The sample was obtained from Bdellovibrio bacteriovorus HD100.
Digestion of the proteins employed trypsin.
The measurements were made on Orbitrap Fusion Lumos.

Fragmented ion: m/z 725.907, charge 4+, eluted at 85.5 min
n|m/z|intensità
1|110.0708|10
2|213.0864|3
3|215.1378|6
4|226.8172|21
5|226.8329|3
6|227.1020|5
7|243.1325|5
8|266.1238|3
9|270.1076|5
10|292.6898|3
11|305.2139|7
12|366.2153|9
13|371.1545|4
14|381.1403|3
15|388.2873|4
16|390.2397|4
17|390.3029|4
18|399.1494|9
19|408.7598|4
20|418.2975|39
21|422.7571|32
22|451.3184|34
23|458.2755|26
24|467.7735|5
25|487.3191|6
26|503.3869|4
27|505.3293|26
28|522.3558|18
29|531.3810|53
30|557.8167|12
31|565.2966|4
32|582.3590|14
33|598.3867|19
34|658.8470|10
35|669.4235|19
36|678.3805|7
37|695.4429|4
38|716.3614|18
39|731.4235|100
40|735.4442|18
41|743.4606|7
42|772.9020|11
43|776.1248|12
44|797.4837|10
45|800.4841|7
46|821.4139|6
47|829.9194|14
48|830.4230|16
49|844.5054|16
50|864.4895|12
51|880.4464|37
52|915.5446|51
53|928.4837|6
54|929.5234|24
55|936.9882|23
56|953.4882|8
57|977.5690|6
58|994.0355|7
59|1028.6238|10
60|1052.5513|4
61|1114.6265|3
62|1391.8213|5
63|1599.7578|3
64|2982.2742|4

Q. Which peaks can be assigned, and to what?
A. 451.3184 is y1 +K(tmtpro) | 598.3867 is y2 +F | 735.4442 is y3 +H | 864.4895 is y4 +E | 977.5690 is y5 +L | 1114.6265 is y6 +H | 557.8167 is y6^2+ | 658.8470 is y8^2+ +SD | 716.3614 is y9^2+ +D | 772.9020 is y10^2+ +I | 829.9194 is y11^2+ +N | 880.4464 is y12^2+ +T | 936.9882 is y13^2+ +I | 418.2975 is b1 +(tmtpro)-L | 505.3293 is b2 +S | 731.4235 is b4 +PE | 844.5054 is b5 +I | 915.5446 is b6 +A | 1028.6238 is b7 +I | 821.4139 is y11-NH3^2+ | 928.4837 is y13-NH3^2+ | 487.3191 is b2-H2O | 390.3029 is a1 | 215.1378 is int(IT) | 227.1020 is int(PE) | 243.1325 is int(EI) | 110.0708 is H immonium | 305.2139 is whole tag | 830.4230 is y11^2+ M+1

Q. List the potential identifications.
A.
#1 (tmtpro)-LSPEIAIITNIDSDHLEHFK(tmtpro) (very high, 99%)

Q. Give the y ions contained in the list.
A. y1, y2, y3, y4, y5, y6, y8, y9, y10, y11, y12 and y13.

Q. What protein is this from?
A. UDP-N-acetylmuramate--L-alanine ligase (murC, P61676), residues 171 to 190.

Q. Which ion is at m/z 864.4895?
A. The peak at m/z 864.4895 comes from y4, that is, the last 4 residues (EHFK), charge 1+.